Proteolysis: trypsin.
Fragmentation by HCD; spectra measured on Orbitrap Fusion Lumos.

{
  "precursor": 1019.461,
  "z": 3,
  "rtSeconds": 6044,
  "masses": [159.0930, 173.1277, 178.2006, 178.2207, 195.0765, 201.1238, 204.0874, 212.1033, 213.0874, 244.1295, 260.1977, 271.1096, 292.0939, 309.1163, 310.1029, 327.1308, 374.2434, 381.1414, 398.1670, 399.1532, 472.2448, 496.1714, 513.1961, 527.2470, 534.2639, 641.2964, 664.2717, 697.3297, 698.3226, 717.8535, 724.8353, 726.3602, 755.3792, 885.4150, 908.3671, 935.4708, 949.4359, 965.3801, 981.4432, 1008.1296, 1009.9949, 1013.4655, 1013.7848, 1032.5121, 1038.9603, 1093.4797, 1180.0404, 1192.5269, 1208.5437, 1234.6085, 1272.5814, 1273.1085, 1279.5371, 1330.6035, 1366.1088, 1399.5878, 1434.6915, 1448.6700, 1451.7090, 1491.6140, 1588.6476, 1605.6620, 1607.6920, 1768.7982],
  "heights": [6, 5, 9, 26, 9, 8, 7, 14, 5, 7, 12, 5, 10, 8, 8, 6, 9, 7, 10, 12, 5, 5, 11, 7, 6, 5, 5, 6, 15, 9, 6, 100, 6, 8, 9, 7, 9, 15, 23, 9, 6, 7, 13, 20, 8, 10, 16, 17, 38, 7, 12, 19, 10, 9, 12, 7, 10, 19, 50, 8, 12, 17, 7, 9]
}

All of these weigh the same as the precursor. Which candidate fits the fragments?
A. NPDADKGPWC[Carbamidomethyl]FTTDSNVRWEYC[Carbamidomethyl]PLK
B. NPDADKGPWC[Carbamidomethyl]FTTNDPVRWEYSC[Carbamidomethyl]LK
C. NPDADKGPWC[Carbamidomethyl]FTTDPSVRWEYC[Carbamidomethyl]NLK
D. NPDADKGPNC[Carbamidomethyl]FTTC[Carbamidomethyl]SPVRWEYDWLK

C, which is NPDADKGPWC[Carbamidomethyl]FTTDPSVRWEYC[Carbamidomethyl]NLK. How many b and y ions match? 15 for A, 12 for B, 17 for C and 10 for D.

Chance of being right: 0.99
Peaks accounted for: y2 = 260.1977, y3 = 374.2434, y4 = 534.2639, y5 = 697.3297, y11 = 1451.7090, y11(2+) = 726.3602, y18(2+) = 1180.0404, y19(2+) = 1208.5437, y20(2+) = 1272.5814, b2 = 212.1033, b3 = 327.1308, b4 = 398.1670, b5 = 513.1961, b6 = 641.2964, b7 = 698.3226, b9 = 981.4432, b14 = 1605.6620, y11-NH3 = 1434.6915, y11-NH3(2+) = 717.8535, y15-H2O(2+) = 949.4359, b2-NH3 = 195.0765, b3-H2O = 309.1163, b3-NH3 = 310.1029, b4-NH3 = 381.1414, b5-NH3 = 496.1714, b14-NH3 = 1588.6476, precursor-H2O(3+) = 1013.4655, precursor-NH3(3+) = 1013.7848, internal-PD = 213.0874, internal-DK = 244.1295, internal-PDAD = 399.1532, internal-PDADK = 527.2470, internal-PSVRWE = 755.3792, imm(W) = 159.0930